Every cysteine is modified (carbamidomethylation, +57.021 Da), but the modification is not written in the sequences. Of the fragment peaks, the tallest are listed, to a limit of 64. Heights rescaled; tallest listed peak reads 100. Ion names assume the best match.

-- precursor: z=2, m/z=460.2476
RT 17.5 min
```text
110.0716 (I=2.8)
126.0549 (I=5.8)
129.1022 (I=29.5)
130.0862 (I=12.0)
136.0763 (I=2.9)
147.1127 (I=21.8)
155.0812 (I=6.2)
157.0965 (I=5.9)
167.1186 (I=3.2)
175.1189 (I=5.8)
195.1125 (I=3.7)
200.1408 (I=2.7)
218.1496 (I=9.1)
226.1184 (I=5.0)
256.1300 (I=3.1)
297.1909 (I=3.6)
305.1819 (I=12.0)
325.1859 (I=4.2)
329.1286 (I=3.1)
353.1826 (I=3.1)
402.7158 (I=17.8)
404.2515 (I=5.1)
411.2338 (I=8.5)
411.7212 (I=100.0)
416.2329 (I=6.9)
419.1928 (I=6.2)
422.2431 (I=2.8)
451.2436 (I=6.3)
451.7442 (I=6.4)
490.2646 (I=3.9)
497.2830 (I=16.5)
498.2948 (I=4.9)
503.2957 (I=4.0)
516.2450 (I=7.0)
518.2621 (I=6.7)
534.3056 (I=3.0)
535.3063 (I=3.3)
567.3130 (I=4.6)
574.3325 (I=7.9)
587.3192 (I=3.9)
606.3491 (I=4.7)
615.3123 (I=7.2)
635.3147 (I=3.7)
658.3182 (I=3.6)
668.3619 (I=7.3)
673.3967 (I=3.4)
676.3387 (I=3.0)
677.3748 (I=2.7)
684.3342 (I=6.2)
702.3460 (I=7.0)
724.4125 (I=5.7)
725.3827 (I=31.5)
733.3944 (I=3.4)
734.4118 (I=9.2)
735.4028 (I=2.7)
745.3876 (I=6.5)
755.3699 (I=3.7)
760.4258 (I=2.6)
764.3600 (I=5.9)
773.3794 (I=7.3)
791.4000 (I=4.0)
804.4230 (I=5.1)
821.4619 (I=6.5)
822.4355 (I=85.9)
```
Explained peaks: 147.1127 -> y1; 218.1496 -> y2; 305.1819 -> y3; 404.2515 -> y4; 567.3130 -> y5; 668.3619 -> y6; 725.3827 -> y7; 822.4355 -> y8; 411.7212 -> y8^2; 195.1125 -> b2; 353.1826 -> b4; 516.2450 -> b5; 615.3123 -> b6; 702.3460 -> b7; 773.3794 -> b8; 129.1022 -> y1-H2O; 130.0862 -> y1-NH3; 200.1408 -> y2-H2O; 804.4230 -> y8-H2O; 402.7158 -> y8-H2O^2; 684.3342 -> b7-H2O; 755.3699 -> b8-H2O; 167.1186 -> a2; 325.1859 -> a4; 587.3192 -> a6; 745.3876 -> a8; 451.2436 -> prec-H2O^2; 155.0812 -> internal PG; 256.1300 -> internal PGT; 419.1928 -> internal PGTY; 518.2621 -> internal PGTYV; 136.0763 -> immonium Y; 451.7442 -> prec-H2O^2 isotope
Possible peptides:
1. PPGTYVSAK (prob. 99%)
Monoisotopic mass: 918.4811 Da
Explained intensity: 74%
Bond coverage: 8 of 8
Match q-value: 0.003
Termini: one end was not made by the enzyme

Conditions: Sample conditions: run type: standard; material: synthetic tryptic peptide pool. Acquisition: HCD on Orbitrap Fusion ETD. The sample consists of synthetic peptides.